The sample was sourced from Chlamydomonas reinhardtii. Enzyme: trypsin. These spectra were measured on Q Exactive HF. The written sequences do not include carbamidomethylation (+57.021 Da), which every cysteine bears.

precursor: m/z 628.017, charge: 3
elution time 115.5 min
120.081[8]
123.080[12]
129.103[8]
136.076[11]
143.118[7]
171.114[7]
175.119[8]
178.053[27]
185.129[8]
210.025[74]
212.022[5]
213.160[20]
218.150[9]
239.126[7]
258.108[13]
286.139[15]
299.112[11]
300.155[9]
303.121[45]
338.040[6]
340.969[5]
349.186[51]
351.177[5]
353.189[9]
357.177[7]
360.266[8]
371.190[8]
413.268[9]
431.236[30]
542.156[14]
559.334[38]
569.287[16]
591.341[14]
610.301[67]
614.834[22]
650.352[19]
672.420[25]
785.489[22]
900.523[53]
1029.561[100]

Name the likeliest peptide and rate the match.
{"VADALLAAQEDILKANAR": "99%"}

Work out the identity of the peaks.
y1 175.119, y4 431.236, y5 559.334, y6 672.420, y7 785.489, y8 900.523, y9 1029.561, y11^2 614.834, y12^2 650.352, b2 171.114, b3 286.139, b4 357.177, a2 143.118, int. AL 185.129, int. QE 258.108, int. DAL 300.155, int. ADAL 371.190